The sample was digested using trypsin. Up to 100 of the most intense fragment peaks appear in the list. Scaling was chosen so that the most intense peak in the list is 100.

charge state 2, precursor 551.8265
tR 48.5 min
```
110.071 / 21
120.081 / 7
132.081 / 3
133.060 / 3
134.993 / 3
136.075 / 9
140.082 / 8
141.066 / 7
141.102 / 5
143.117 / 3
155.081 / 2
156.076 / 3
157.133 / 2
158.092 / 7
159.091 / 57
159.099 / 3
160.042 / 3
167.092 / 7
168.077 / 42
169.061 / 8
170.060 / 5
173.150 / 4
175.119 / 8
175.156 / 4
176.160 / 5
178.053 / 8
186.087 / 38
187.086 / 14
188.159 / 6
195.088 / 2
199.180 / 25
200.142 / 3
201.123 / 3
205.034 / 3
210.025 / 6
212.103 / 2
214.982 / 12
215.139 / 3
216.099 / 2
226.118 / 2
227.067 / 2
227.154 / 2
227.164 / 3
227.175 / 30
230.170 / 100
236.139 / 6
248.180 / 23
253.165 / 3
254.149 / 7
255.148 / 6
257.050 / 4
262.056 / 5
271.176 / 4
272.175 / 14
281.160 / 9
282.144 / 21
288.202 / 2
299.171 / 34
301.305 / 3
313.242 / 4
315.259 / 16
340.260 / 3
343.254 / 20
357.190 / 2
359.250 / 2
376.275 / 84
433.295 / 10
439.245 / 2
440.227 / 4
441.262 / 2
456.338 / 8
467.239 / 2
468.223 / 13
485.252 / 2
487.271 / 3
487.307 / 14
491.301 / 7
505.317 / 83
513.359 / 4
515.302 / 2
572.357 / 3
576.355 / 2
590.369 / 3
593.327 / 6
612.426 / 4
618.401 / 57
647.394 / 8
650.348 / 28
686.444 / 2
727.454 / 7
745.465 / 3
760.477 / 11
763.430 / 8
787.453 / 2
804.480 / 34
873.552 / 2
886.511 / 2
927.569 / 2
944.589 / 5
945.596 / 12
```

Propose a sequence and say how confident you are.
QGIWIEK(tmt)
Reliability: 98%

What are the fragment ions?
a2	158.092
Imm-W	159.091
b2-H2O	168.077
b2-NH3	169.061
b2	186.087
whole tag	230.170
a3	271.176
b3-H2O	281.160
b3-NH3	282.144
b3	299.171
int GIW	357.190
y1-NH3	359.250
y1	376.275
b4-H2O	467.239
b4-NH3	468.223
b4	485.252
y2-H2O	487.307
y2	505.317
y3	618.401
y4-NH3	787.453
y4	804.480

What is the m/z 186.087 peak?
The signal at m/z 186.087 is annotated b2: the first 2 residues (QG), charge 1+.

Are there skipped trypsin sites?
There are none.

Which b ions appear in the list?
b2, b3 and b4.